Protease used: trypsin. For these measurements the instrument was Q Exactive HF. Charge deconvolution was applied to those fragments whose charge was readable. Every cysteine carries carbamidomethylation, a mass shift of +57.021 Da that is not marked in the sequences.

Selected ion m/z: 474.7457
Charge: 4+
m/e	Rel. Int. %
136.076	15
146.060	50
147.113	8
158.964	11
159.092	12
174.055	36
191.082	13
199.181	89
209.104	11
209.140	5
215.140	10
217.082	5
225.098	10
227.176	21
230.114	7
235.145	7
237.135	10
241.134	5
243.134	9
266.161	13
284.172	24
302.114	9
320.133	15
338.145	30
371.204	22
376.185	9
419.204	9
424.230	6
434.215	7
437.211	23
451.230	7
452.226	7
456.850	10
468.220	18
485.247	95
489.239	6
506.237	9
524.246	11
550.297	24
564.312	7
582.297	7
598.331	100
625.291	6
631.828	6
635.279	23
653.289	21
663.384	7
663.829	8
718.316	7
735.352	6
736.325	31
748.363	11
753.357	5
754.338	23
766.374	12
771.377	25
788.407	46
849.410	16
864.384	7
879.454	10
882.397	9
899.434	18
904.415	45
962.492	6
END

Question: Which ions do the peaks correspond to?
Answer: 147.113 is y1, 159.092 is W immonium, 199.181 is a2, 209.104 is internal-AH, 209.140 is internal-HV-CO, 215.140 is internal-IE-CO, 217.082 is internal-SE, 225.098 is internal-SH, 227.176 is b2, 230.114 is internal-TQ, 237.135 is internal-HV, 243.134 is internal-IE, 266.161 is y2-H2O, 284.172 is y2, 338.145 is internal-EAH, 371.204 is y3, 437.211 is internal-EAHV, 451.230 is internal-IEAH, 452.226 is internal-INSH, 468.220 is y4-NH3, 485.247 is y4, 564.312 is b5, 598.331 is y5, 663.384 is b6, 771.377 is y6-NH3, 788.407 is y6, 879.454 is b8, 899.434 is y7-NH3, 962.492 is b9-H2O

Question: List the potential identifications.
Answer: LIEAHVSETQW(+3.99)INSHK [0.90]